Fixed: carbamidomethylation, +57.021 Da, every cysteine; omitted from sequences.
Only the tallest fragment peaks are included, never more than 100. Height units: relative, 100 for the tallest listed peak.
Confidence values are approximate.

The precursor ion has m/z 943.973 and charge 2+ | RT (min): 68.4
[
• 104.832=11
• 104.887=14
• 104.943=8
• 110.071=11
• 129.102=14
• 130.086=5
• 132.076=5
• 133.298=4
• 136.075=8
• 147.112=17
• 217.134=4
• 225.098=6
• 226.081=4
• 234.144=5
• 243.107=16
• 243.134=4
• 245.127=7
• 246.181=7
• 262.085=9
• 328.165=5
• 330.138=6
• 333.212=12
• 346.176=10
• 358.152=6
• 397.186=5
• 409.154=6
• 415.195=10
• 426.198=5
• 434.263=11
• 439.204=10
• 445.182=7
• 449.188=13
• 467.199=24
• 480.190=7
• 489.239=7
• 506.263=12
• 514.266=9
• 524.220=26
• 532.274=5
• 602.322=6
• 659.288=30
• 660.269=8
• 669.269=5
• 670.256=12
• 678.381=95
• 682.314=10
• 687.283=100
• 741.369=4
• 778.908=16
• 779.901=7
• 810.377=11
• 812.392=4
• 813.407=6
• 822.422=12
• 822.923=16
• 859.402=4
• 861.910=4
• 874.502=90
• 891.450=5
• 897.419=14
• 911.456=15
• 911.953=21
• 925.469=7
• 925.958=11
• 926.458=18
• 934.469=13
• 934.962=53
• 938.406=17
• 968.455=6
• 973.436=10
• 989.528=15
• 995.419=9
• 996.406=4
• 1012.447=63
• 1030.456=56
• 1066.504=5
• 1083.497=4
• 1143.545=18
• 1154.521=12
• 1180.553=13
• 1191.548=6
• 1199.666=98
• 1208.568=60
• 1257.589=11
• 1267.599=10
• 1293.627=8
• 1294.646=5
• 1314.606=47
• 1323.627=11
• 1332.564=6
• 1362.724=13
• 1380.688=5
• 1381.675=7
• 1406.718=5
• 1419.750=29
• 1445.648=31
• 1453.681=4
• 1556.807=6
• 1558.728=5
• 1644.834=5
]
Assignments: H immonium 110.07, y1-H2O 129.10, y1-NH3 130.09, Y immonium 136.08, y1 147.11, internal-PF-CO 217.13, b2-H2O 225.10, b2-NH3 226.08, b2 243.11, internal-PF 245.13, y2 246.18, internal-PFT-H2O 328.17, b3 330.14, y3 333.21, internal-PFT 346.18, internal-HGY 358.15, y4 434.26, a4 439.20, internal-SHGY 445.18, b4-H2O 449.19, b4 467.20, b5 524.22, internal-PFTSV 532.27, a6 659.29, b6-H2O 669.27, b6-NH3 670.26, y6 678.38, b6 687.28, y14^2 778.91, y15^2 822.42, y15^2 isotope 822.92, b16-NH3^2 861.91, y8 874.50, b8 897.42, prec-H2O^2 934.47, prec-NH3^2 934.96, y9 989.53, b9-NH3 995.42, b9 1012.45, b11-NH3 1191.55, y11 1199.67, b11 1208.57, y12 1362.72, y13 1419.75, y14 1556.81
Possible identities:
1. NQSHGYPIDPVPFTSVK isolated at M+1 (very likely)
Modified residues: none
Theoretical neutral mass: 1884.9370 Da
Order taken from the database: N1-Q2, P7-I8, P10-V11, P12-F13
Probably co-isolated: GEGSLMGNIGYQTNYER, 2+, precursor 944.93. Ions: y5 682.31, y6 810.38, y7 973.44, y8 1030.46, y9 1143.55, y10 1257.59, y11 1314.61, y12 1445.65, y13 1558.73

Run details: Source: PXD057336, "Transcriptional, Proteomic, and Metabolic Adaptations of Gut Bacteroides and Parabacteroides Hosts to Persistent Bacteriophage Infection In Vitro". Protease used: trypsin. These are HCD spectra acquired on Orbitrap Exploris 480.